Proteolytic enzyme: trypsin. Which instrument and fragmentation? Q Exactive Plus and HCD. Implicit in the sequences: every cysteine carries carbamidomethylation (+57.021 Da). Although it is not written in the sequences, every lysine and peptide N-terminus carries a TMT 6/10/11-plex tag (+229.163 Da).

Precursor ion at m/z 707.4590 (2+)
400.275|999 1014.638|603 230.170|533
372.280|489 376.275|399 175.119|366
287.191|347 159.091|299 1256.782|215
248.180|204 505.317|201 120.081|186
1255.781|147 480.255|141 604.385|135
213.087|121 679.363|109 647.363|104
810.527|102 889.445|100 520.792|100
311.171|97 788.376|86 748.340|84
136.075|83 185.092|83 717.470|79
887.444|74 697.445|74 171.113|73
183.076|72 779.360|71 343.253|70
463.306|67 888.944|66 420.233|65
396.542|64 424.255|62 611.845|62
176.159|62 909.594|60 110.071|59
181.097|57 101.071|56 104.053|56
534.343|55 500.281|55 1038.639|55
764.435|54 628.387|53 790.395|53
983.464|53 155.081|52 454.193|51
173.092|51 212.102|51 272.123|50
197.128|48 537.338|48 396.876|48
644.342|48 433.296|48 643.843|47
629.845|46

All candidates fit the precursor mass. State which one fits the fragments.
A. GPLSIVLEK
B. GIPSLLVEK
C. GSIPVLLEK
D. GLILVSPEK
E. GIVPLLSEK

Choose B, GIPSLLVEK. b and y ions that find a matching peak: 7 for A, 11 for B, 5 for C, 7 for D and 7 for E.

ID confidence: 99%
Fragment matches:
400.28	b(2)
1014.64	y(7)
230.17	tag ion
372.28	a(2)
376.28	y(1)
287.19	b(1)
505.32	y(2)
604.39	y(3)
810.53	b(6)
185.09	int. PS
717.47	y(4)
697.45	b(5)
909.59	b(7)
1038.64	b(8)